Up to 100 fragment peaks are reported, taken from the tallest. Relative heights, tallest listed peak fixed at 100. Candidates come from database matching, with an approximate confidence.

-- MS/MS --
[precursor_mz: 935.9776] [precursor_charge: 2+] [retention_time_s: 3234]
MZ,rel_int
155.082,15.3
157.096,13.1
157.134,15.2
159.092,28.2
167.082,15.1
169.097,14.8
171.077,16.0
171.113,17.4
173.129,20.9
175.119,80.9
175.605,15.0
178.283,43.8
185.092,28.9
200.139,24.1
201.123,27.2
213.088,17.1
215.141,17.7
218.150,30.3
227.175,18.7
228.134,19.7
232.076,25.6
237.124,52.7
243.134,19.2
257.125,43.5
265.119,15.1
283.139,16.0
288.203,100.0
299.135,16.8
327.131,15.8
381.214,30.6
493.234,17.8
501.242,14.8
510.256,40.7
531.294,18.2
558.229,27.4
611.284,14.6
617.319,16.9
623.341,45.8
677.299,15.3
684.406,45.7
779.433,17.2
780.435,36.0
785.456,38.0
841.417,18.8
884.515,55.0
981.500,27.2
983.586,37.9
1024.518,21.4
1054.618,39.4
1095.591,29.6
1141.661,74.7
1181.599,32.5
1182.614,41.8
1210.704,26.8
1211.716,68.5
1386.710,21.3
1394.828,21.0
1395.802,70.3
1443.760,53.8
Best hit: TYYGGGMSAVVTPIADIR
Conf.: confident
Formula: C83H131N21O26S; Precursor error: +6.0 ppm; Explained intensity: 33%; Backbone bonds with an ion: 10 of 17; Precursor neutral mass: 1869.941 Da; Termini: one end was not made by the enzyme; Stretches of unproven order: T1-Y2, G4-M7, P13-D16
Explained peaks: 175.119 (y1+) | 237.124 (a2+) | 265.119 (b2+) | 288.203 (y2+) | 684.406 (y6+) | 785.456 (y7+) | 884.515 (y8+) | 983.586 (y9+) | 1054.618 (y10+) | 1141.661 (y11+) | 1443.760 (y15+)

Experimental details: Sample details: organism: Meandrina meandrites; material: coral nubbin (tissue with skeleton). Digestion enzyme: trypsin. Instrument used: Orbitrap Fusion Lumos.